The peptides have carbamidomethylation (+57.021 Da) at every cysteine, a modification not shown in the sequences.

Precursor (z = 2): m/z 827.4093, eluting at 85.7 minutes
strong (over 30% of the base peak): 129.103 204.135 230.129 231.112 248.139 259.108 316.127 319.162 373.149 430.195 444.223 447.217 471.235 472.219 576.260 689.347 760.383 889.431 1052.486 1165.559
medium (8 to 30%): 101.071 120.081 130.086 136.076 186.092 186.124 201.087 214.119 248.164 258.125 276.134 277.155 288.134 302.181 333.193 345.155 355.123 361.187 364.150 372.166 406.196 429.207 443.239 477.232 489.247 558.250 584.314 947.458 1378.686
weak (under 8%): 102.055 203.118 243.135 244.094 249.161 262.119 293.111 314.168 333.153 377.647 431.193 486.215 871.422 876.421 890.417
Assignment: QFGGVIYEALEQDGK (confidence 0.99)
Mods: none; Molecular formula: C74H112N18O25; Mass error: -0.3 ppm; Share of listed intensity explained: 78%; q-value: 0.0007; Source protein: ATP synthase subunit b (PHATR_43841, B5Y4I1); Protein positions: 177-191; Taxon: Phaeodactylum tricornutum; Observed mass: 1652.804 Da
Ion assignments: a1+ (101.071); immonium E (102.055); immonium F (120.081); y1-H2O+ (129.103); y1-NH3+ (130.086); immonium Y (136.076); y2-H2O+ (186.124); internal-EA (201.087); y2+ (204.135); internal-GGV (214.119); internal-LE (243.135); internal-QD (244.094); a2+ (248.139); internal-IY-CO (249.161); b2-H2O+ (258.125); b2-NH3+ (259.108); internal-FGG (262.119); b2+ (276.134); internal-IY (277.155); internal-YE (293.111); internal-EAL (314.168); b3-NH3+ (316.127); y3+ (319.162); b3+ (333.153); internal-FGGV (361.187); internal-YEA (364.150); b4-H2O+ (372.166); b4-NH3+ (373.149); internal-IYE (406.196); y4-H2O+ (429.207); y4-NH3+ (430.195); y4+ (447.217); b5-H2O+ (471.235); b5-NH3+ (472.219); internal-IYEA (477.232); b5+ (489.247); y5-H2O+ (558.250); y5+ (576.260); b6-H2O+ (584.314); y6+ (689.347); y7+ (760.383); y8-H2O+ (871.422); b8-H2O+ (876.421); y8+ (889.431); b9-H2O+ (947.458); y9+ (1052.486); y10+ (1165.559); y13+ (1378.686)

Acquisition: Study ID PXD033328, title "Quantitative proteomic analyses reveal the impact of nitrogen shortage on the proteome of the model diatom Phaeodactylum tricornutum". Sample from Phaeodactylum tricornutum. 20 µg protein stacked in NuPAGE gel, in-gel trypsin digestion, tip-based strong cation exchange into 4 fractions, C18 desalting; nanoLC (Reprosil C18, 140 min gradient) on Q Exactive HF, data-dependent MS/MS. Digestion of the proteins employed trypsin. The spectra come from Q Exactive HF, and fragmentation was by HCD.